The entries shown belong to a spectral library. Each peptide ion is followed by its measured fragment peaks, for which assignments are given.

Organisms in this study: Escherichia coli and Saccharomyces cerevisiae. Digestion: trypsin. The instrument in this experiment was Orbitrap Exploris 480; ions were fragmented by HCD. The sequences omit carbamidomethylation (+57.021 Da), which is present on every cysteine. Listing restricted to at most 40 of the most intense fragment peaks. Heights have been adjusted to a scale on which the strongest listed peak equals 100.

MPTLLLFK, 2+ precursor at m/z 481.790
120.081	22	imm(F)
129.102	25	y1-18
130.086	21	y1-17
147.113	47	y1
171.113	21	internal PT-28
181.097	26	internal PT-18
187.145	9	internal TL-28
199.108	26	internal PT
201.106	17	a2
215.138	11	internal TL
227.176	11	internal LL
229.100	6	b2
276.171	6	y2-18
294.181	68	y2
310.211	4	internal TLL-18
312.191	33	internal PTL
328.223	25	internal TLL
330.147	8	b3
340.259	6	internal LLL
374.243	4	internal LLF
397.282	14	?
407.266	43	y3
416.270	97	y7^2
425.276	48	internal PTLL
441.310	9	internal TLLL
443.232	4	b4
457.790	5	?
510.364	11	?
520.350	42	y4
538.361	24	internal PTLLL
572.345	6	?
633.432	42	y5
657.432	4	?
667.417	5	?
685.424	9	internal PTLLLF
716.471	7	y6-18
734.481	82	y6
744.467	16	?
813.520	8	y7-18
831.534	100	y7
Probability: 0.99

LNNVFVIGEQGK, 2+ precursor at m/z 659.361
120.081	46	imm(F)
129.102	23	y1-18
130.086	10	y1-17
136.075	12	?
147.113	25	y1
159.092	13	?
183.113	21	?
186.124	20	y2-18
200.141	9	a2
204.135	16	y2
207.113	13	?
211.107	11	b2-17
228.134	75	b2
229.094	16	internal NN
251.151	10	?
314.182	17	a3
317.218	13	?
325.149	12	b3-17
328.163	15	internal NNV
332.193	28	y3
342.176	64	b3
361.186	9	internal NVF
379.197	17	?
396.226	17	?
413.251	23	?
430.303	15	?
497.317	14	?
518.258	68	y5
631.344	56	y6
650.308	10	?
730.411	48	y7
740.447	9	?
796.384	11	?
797.386	13	?
860.461	9	?
877.479	100	y8
952.482	9	?
976.547	12	y9
1060.515	9	?
1090.584	15	y10
Probability: 0.99